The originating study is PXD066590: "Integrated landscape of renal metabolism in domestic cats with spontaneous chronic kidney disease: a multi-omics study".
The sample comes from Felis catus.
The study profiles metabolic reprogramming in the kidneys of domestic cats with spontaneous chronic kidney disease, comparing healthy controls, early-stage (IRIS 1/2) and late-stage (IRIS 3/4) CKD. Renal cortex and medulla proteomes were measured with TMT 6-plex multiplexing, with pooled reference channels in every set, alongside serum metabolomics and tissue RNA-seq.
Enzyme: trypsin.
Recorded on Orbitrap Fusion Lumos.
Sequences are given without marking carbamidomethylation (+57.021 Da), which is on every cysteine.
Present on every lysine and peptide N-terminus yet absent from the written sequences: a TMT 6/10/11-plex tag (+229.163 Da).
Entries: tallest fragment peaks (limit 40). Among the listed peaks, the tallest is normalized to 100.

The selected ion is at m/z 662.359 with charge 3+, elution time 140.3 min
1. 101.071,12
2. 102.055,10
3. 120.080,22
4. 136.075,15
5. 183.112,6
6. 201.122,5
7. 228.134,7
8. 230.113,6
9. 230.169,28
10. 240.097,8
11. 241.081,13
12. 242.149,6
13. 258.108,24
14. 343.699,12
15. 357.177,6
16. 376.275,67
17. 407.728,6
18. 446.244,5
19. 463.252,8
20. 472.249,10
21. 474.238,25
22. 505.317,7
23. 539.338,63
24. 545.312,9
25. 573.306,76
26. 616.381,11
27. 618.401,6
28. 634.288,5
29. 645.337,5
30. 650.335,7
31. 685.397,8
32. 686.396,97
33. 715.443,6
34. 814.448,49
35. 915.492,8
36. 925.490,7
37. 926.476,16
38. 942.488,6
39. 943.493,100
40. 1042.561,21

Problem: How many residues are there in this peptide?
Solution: It has 12 residues.

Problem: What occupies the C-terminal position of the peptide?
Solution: Lysine (K)

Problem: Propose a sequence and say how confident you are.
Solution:
1. DEVIQEVQEFYK (prob. 0.99)

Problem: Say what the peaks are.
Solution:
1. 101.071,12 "Q immonium"
2. 102.055,10 "E immonium"
3. 120.080,22 "F immonium"
4. 136.075,15 "Y immonium"
5. 183.112,6 "?"
6. 201.122,5 "?"
7. 228.134,7 "internal VQ"
8. 230.113,6 "internal QE-CO"
9. 230.169,28 "cleaved tag"
10. 240.097,8 "internal QE-H2O"
11. 241.081,13 "?"
12. 242.149,6 "internal IQ"
13. 258.108,24 "internal QE"
14. 343.699,12 "?"
15. 357.177,6 "internal QEV"
16. 376.275,67 "y(1)+"
17. 407.728,6 "?"
18. 446.244,5 "a(2)+"
19. 463.252,8 "y(5)-H2O++"
20. 472.249,10 "?"
21. 474.238,25 "b(2)+"
22. 505.317,7 "?"
23. 539.338,63 "y(2)+"
24. 545.312,9 "a(3)+"
25. 573.306,76 "b(3)+"
26. 616.381,11 "?"
27. 618.401,6 "?"
28. 634.288,5 "?"
29. 645.337,5 "?"
30. 650.335,7 "y(8)++"
31. 685.397,8 "?"
32. 686.396,97 "b(4)+"
33. 715.443,6 "?"
34. 814.448,49 "b(5)+"
35. 915.492,8 "a(6)+"
36. 925.490,7 "?"
37. 926.476,16 "?"
38. 942.488,6 "?"
39. 943.493,100 "b(6)+"
40. 1042.561,21 "b(7)+"

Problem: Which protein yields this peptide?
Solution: CD9 antigen (CD9, P40239), residues 113 to 124.

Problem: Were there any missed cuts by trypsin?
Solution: Missed sites: 0.